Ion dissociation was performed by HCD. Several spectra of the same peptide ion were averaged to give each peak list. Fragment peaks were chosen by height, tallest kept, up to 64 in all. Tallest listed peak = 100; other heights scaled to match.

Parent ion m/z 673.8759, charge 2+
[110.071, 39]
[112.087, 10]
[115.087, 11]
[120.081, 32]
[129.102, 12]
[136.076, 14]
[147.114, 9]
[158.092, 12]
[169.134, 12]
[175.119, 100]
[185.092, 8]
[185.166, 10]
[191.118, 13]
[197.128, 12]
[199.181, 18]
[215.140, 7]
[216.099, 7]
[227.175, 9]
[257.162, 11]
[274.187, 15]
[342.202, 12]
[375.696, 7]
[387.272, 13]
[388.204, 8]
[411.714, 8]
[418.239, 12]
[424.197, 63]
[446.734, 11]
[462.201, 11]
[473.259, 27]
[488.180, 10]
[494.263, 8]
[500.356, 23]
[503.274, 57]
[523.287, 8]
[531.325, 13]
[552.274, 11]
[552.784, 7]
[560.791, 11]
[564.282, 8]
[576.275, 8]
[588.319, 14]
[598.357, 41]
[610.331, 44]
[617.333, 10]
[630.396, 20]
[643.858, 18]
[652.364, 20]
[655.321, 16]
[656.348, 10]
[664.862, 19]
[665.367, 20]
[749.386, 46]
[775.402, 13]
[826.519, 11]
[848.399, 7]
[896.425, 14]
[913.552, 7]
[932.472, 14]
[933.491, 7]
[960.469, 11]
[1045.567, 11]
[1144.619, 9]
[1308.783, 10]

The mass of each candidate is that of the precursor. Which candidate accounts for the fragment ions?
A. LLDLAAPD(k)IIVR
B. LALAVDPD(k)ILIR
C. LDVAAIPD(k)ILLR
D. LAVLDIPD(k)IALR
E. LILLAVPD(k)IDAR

A - LLDLAAPD(k)IIVR. Matched b and y ions by option: 12 for A, 2 for B, 2 for C, 3 for D and 4 for E.

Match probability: 0.99
Labelled peaks:
- immonium R-NH3, 112.087
- y(1)-NH3, 158.092
- y(1), 175.119
- a(2), 199.181
- b(2), 227.175
- y(2)-NH3, 257.162
- y(2), 274.187
- b(3), 342.202
- y(6)++, 375.696
- y(3), 387.272
- y(8)++, 446.734
- y(4), 500.356
- y(9)++, 503.274
- y(10)-NH3++, 552.274
- y(10)-NH3++ iso1, 552.784
- y(10)++, 560.791
- int(PD(k)IIV), 576.275
- y(11)++, 617.333
- p-H2O++, 664.862
- p-NH3++, 665.367
- a(9), 932.472
- a(9) iso1, 933.491
- b(9), 960.469